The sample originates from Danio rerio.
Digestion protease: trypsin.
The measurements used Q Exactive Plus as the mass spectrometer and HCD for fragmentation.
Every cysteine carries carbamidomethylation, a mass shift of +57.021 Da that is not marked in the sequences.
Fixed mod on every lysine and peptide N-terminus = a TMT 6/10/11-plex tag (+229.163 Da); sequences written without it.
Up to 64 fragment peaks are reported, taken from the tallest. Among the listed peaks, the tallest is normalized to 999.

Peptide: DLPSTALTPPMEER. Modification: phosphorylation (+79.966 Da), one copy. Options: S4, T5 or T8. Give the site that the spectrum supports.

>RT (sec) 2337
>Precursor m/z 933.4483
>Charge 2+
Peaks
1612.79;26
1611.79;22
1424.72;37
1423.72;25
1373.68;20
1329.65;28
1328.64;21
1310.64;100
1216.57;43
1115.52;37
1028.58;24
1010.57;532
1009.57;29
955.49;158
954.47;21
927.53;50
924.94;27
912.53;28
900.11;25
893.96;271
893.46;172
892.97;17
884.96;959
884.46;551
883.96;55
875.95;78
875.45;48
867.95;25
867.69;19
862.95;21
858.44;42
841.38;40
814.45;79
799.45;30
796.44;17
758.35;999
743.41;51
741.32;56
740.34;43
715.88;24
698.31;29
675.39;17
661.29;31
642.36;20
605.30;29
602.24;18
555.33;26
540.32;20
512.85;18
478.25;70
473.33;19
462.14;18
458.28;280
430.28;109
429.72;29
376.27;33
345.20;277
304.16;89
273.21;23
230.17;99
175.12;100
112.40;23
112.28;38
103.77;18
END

It is T8, and not T5, that fits b5 at 743.41, b6 at 814.45 and b7 at 927.53. Compatible with b5 at 743.41, b6 at 814.45 and b7 at 927.53: T8. Not compatible: S4. Localized to T8: DLPSTALT(ph)PPMEER.

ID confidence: 0.99
Ions assigned: 175.12 y1, 230.17 tag ion, 304.16 y2, 345.20 b1, 430.28 a2, 458.28 b2, 555.33 b3, 642.36 b4, 661.29 y5, 740.34 y6-H2O, 741.32 y6-NH3, 743.41 b5, 758.35 y6, 796.44 b6-H2O, 814.45 b6, 841.38 y7-H3PO4, 884.46 prec-H3PO4++, 884.96 prec-H3PO4++ M+1, 927.53 b7, 954.47 y8-H3PO4, 1010.57 b8-H3PO4, 1310.64 y12-H3PO4, 1423.72 y13-H3PO4, 1424.72 y13-H3PO4 M+1